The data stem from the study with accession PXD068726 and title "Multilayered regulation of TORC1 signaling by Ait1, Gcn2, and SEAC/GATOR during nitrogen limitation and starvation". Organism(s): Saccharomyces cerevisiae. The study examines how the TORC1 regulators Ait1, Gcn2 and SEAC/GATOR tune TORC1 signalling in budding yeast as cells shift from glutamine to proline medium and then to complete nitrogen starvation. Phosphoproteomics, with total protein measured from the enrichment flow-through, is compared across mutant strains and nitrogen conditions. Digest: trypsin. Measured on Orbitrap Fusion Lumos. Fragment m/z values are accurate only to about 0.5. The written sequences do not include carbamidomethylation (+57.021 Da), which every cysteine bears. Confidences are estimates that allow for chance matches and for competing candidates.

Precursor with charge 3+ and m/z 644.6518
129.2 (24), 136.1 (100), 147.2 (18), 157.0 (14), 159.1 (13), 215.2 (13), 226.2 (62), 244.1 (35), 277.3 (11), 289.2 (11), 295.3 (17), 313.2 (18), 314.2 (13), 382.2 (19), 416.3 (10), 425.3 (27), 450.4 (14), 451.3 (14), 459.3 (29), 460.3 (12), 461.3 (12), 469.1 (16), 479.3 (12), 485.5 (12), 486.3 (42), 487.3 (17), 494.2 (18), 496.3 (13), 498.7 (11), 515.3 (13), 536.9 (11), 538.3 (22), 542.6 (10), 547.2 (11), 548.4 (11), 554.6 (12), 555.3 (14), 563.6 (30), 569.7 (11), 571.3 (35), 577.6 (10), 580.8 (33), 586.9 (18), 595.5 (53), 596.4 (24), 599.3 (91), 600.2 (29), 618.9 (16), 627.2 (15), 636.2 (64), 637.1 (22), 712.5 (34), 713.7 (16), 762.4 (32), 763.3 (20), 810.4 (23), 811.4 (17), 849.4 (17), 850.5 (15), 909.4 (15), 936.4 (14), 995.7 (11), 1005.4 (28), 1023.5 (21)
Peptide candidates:
1. RNTNIYSSSVSSPKS[+79.9663]PK [0.95]
Monoisotopic mass: 1930.9150 Da
Mass error: +9.6 ppm
Explained intensity: 57%
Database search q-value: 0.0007
Marked peaks:
129.2 24 none
136.1 100 imm(Y)
147.2 18 y1
157.0 14 none
159.1 13 none
215.2 13 none
226.2 62 y2-H2O
244.1 35 y2
277.3 11 none
289.2 11 none
295.3 17 none
313.2 18 y3-H3PO4
314.2 13 none
382.2 19 none
416.3 10 none
425.3 27 b7++
450.4 14 none
451.3 14 none
459.3 29 none
460.3 12 none
461.3 12 none
469.1 16 none
479.3 12 none
485.5 12 none
486.3 42 b4
487.3 17 b4 isotope
494.2 18 none
496.3 13 none
498.7 11 y9++
515.3 13 none
536.9 11 y11-H3PO4++
538.3 22 y5-H3PO4
542.6 10 none
547.2 11 none
548.4 11 none
554.6 12 none
555.3 14 none
563.6 30 none
569.7 11 none
571.3 35 a5
577.6 10 none
580.8 33 none
586.9 18 none
595.5 53 none
596.4 24 none
599.3 91 b5
600.2 29 b5 isotope
618.9 16 none
627.2 15 none
636.2 64 y5
637.1 22 y5 isotope
712.5 34 y7-H3PO4
713.7 16 y7-H3PO4 isotope
762.4 32 b6
763.3 20 b6 isotope
810.4 23 y7
811.4 17 none
849.4 17 b7
850.5 15 none
909.4 15 y8
936.4 14 b8
995.7 11 none
1005.4 28 b9-H2O
1023.5 21 b9